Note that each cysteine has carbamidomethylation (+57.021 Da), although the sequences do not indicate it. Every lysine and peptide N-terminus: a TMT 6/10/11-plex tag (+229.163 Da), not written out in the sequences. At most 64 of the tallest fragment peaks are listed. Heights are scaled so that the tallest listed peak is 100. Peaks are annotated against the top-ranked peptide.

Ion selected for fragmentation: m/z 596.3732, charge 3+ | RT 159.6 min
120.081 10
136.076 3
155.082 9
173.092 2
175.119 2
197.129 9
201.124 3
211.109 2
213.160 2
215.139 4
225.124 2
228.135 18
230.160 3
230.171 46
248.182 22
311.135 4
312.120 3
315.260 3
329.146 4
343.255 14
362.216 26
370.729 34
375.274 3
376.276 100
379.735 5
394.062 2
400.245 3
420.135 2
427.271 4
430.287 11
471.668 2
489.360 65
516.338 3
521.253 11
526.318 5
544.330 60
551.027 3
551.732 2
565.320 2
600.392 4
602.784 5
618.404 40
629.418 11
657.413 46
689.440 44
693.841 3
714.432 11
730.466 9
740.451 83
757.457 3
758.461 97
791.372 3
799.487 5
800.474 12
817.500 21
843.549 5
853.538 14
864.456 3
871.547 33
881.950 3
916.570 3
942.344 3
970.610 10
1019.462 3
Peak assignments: 376.276 = y1; 489.360 = y2; 618.404 = y3; 689.440 = y4; 817.500 = y5; 916.570 = y6; 343.255 = b1; 430.287 = b2; 544.330 = b3; 657.413 = b4; 758.461 = b5; 871.547 = b6; 970.610 = b7; 600.392 = y3-H2O; 799.487 = y5-H2O; 800.474 = y5-NH3; 400.245 = y5-H2O 2+; 526.318 = b3-H2O; 740.451 = b5-H2O; 853.538 = b6-H2O; 315.260 = a1; 516.338 = a3; 629.418 = a4; 730.466 = a5; 843.549 = a6; 197.129 = internal LT-H2O; 213.160 = internal IV; 215.139 = internal LT; 228.135 = internal NL; 311.135 = internal QAE-H2O; 329.146 = internal QAE; 230.171 = intact tag
Leading candidate: ISNLTIVQAEIK
Probability: 99%
Modifications: only the fixed ones
Explained intensity: 80%
Source protein: Inhibitor of nuclear factor kappa-B kinase-interacting protein (IKBIP, Q70UQ0)
Residues: 326-337
Organism: Homo sapiens
Precursor neutral mass: 1786.098 Da

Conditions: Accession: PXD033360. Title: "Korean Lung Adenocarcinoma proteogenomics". The sample was sourced from Homo sapiens. The sample: material: lung tissue; clinical group: never-smoker lung adenocarcinoma without EGFR or ALK alteration; extract: tryptic peptides, high-pH reversed-phase fraction, global proteome; fraction: 16. Protease for the digest: trypsin. Tandem mass spectra were obtained on Q Exactive by means of HCD fragmentation.